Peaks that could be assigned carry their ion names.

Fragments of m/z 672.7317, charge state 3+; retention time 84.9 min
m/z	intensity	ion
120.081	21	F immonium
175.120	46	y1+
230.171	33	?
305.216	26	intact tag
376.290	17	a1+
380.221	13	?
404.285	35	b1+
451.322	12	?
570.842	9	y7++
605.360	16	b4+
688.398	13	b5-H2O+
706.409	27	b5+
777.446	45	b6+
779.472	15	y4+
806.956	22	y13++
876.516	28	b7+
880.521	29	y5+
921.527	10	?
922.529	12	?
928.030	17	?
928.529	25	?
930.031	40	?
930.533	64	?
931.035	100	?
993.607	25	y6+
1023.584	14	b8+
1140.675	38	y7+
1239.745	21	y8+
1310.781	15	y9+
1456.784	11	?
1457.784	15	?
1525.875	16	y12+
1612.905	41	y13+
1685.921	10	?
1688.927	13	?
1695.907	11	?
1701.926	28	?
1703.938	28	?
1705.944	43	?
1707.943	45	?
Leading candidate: (+304.21)-VSGGTAVFITGK(+304.21)DR
Reliability: very strong
Modifications: a TMTpro tag on the N-terminus and a TMTpro tag on K12 | Molecular formula: C77[13C]14H152N20[15N]4O26 | Matched intensity: 49% | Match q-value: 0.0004 | Protein: von Willebrand factor A domain-containing protein 5A (Vwa5a, Q99KC8) | Position in protein: 436-449 | Protein's organism: Mus musculus | Neutral mass: 2015.173 Da

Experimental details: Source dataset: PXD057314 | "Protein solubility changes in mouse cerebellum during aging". The sample derives from Mus musculus. Conditions of this sample: run type: fraction series; material: cerebellum; fraction: 20. Protease: trypsin. The instrument was Orbitrap Exploris 480, and the fragmentation method was HCD.